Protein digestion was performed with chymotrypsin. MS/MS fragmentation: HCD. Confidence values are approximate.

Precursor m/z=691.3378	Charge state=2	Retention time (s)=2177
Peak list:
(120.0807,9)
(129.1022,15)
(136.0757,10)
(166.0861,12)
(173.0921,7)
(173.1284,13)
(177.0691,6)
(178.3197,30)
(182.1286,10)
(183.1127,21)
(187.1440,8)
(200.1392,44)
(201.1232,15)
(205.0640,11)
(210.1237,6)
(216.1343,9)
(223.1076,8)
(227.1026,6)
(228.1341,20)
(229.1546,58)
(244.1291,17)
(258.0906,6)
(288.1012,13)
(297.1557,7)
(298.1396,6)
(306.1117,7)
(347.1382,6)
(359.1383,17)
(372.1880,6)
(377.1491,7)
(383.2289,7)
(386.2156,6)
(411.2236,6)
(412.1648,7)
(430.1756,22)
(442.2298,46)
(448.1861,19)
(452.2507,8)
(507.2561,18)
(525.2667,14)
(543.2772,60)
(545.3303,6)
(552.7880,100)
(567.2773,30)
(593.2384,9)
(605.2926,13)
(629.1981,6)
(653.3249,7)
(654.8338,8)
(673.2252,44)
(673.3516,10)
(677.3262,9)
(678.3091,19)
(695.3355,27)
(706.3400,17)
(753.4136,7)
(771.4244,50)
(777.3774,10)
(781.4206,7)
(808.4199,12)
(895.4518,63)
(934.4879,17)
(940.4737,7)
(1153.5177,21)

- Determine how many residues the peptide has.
  The peptide has 13 residues.

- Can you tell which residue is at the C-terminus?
  Leucine or isoleucine (L/I)

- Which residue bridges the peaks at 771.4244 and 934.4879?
  Gap of 163.0635 observed, consistent with residue mass 163.0633 for tyrosine (Y).

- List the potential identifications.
  TCTAAYPESKTPL
How sure: very strong
Next best: none

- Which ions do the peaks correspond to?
  y_2 +PL (229.1546), y_5 +SKT (545.3303), y_7 +PE (771.4244), y_7^2 (386.2156), y_8 +Y (934.4879), b_2 +TC (205.0640), b_3 +T (306.1117), b_4 +A (377.1491), b_5 +A (448.1861), b_11 (1153.5177), y_7-H2O (753.4136), b_3-H2O (288.1012), b_4-H2O (359.1383), b_5-H2O (430.1756), b_6-H2O (593.2384), a_2 (177.0691), int(TAA) (244.1291), int(CTAA) (347.1382), int(PESK) (442.2298), int(PESKT) (543.2772), imm. Y (136.0757)

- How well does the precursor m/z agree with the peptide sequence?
  The mass error is +1.1 ppm, as the calculated m/z is 691.3370.

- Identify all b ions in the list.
  b2, b3, b4, b5 and b11.